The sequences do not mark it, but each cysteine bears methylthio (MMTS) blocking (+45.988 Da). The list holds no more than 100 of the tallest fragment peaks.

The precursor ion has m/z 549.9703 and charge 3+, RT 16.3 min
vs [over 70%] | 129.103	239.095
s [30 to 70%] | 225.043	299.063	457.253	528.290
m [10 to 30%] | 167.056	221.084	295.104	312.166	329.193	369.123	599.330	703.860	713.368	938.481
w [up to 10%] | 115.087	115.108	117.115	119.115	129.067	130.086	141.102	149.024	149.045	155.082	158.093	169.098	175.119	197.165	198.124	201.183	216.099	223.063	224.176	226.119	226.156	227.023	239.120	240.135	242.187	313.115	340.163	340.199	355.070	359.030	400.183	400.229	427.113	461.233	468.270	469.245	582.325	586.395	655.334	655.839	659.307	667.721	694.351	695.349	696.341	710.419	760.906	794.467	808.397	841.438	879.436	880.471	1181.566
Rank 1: KLPKNEPQNAAGAPGR (99%)
Modifications: none
Molecular formula: C70H118N24O22
Calculated mass: 1646.8853 Da
Precursor error: +2.3 ppm
Share of listed intensity explained: 38%
Bond coverage: 12 of 15
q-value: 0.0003
Protein match: Ras-related protein Rab-5C (Rab5c, P35278)
Position in protein: 181-196
Species: Mus musculus
Precursor neutral mass: 1646.889 Da
Ions assigned: 528.290 -> y6+ | 457.253 -> y5+ | 703.860 -> y14++ | 713.368 -> y8+ | 938.481 -> y10+ | 599.330 -> y7+ | 329.193 -> y3+ | 312.166 -> y3-NH3+ | 242.187 -> b2+ | 1181.566 -> y12+ | 695.349 -> y14-NH3++ | 224.176 -> b2-H2O+ | 226.119 -> int. GAP | 175.119 -> y1+ | 655.839 -> y13++ 13C | 696.341 -> y8-NH3+ | 841.438 -> y9+ | 710.419 -> b6+ | 655.334 -> y13++ | 694.351 -> int. PKNEPQ | 400.229 -> y4+ | 468.270 -> b8++ | 340.199 -> int. PKN | 461.233 -> y10-NH3++ | 340.163 -> int. PQN | 158.093 -> y1-NH3+

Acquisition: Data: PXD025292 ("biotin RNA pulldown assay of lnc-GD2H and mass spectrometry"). Sample from Mus musculus. The sample: strain: C2C12; material: myoblast cell protein extract; treatment: biotinylated lnc-GD2H RNA pulldown; extract: streptavidin RNA pulldown, excised gel band. enzyme=trypsin. The data come from Q Exactive.